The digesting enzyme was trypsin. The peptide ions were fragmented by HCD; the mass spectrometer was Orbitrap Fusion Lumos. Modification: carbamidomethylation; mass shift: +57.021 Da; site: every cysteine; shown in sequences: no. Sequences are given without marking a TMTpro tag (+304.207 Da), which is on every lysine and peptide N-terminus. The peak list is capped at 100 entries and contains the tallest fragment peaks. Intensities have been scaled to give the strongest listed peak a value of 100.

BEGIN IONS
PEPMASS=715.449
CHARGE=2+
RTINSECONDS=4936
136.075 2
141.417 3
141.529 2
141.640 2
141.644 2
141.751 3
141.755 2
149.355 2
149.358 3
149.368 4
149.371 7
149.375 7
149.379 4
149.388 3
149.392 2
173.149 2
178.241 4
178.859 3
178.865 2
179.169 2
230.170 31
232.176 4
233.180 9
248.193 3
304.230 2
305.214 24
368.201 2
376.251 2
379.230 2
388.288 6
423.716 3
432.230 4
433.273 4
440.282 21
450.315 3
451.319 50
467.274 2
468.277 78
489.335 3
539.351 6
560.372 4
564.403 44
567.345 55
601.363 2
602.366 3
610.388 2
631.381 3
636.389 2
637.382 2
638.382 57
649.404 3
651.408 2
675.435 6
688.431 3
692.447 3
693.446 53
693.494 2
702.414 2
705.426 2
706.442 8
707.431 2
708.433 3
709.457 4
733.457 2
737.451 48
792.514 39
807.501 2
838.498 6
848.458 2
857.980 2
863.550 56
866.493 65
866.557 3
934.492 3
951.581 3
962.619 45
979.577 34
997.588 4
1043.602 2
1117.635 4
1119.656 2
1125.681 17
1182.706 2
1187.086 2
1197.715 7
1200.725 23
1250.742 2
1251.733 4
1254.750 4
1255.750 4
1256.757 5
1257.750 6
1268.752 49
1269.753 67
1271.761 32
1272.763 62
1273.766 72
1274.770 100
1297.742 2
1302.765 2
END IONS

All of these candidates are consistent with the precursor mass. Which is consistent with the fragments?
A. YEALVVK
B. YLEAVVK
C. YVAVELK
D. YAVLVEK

Answer C: YVAVELK. Matches among the b and y ions: 4 for A, 4 for B, 12 for C and 6 for D.

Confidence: 0.99
Assigned peaks:
  136.075 imm Y
  305.214 whole tag
  440.282 a1
  451.319 y1
  468.277 b1
  539.351 a2
  564.403 y2
  567.345 b2
  610.388 a3
  638.382 b3
  675.435 y3-H2O
  693.446 y3
  706.442 precursor-H2O^2
  709.457 a4
  737.451 b4
  792.514 y4
  838.498 a5
  863.550 y5
  866.493 b5
  951.581 a6
  962.619 y6
  979.577 b6